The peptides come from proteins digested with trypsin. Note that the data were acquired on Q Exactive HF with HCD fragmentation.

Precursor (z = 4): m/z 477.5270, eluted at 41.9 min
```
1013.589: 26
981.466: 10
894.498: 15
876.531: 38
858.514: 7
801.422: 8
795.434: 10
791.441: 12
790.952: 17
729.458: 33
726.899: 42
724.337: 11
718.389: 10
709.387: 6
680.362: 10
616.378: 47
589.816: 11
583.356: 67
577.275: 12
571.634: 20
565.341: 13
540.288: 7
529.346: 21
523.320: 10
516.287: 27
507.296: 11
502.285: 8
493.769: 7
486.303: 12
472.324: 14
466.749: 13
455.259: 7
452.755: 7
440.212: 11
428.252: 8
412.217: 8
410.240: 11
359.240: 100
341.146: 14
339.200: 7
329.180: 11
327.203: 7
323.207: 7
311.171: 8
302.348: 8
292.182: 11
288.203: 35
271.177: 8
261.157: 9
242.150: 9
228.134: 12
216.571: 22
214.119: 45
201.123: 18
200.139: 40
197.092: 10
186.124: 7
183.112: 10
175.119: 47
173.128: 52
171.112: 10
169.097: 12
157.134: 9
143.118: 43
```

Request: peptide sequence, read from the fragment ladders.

Precursor m/z 477.5270, charge 4+, neutral mass 1906.079 Da.

Stepping through the y ions from the C-terminus, beginning from water plus a proton (19.018):
y1 175.119: +156.101 = R
y2 288.203: +113.084 = L/I
y3 359.240: +71.037 = A
y4 472.324: +113.084 = L/I
y5 529.346: +57.022 = G
y6 616.378: +87.032 = S
y7 729.458: +113.080 = L/I
y8 876.531: +147.073 = F
y9 1013.589: +137.058 = H
From the last y ion up to MH+: 893.50 = a gap, left open

b ladder (N-terminus first), start = proton (1.007):
b2 214.119: +213.112 = tentatively G + R, or N + V, order unknown
b3 327.203: +113.084 = L/I
b(n) 795.434: +468.231 = a gap, left open
b(n) 894.498: +99.064 = V

That gives [gap 213.112]L[gap 468.231]VHFLSGLALR; these steps do not settle the rest. L stands for leucine or isoleucine, which have the same mass.

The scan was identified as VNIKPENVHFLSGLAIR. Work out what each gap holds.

Gap 213.112 -> VN (213.111)
Gap 468.231 -> KPEN (468.233)
Whole peptide: calculated 1906.079 Da, measured 1906.079.

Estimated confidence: very strong, 99%
Peak identities: 143.118 internal GL-CO | 171.112 internal GL | 175.119 y1 | 186.124 a2 | 197.092 b2-NH3 | 200.139 internal NI-CO | 214.119 b2 | 228.134 internal NI | 242.150 internal GLA | 271.177 y2-NH3 | 288.203 y2 | 327.203 b3 | 329.180 internal SGLA | 341.146 internal PEN | 359.240 y3 | 440.212 internal PENV | 472.324 y4 | 507.296 y9²⁺ | 516.287 b9²⁺ | 529.346 y5 | 577.275 internal PENVH | 589.816 b10²⁺ | 616.378 y6 | 709.387 b13-H2O²⁺ | 718.389 b13²⁺ | 724.337 internal PENVHF | 726.899 y13²⁺ | 729.458 y7 | 790.952 y14²⁺ | 795.434 b7 | 858.514 y8-H2O | 876.531 y8 | 894.498 b8 | 1013.589 y9
Probably co-isolated: TVAVGIIQEIDKEEFKPPKGGK, 5+, precursor 477.47. Ions: 201.123 b2 | 261.157 y3 | 428.252 b5 | 486.303 y5 | 583.356 y6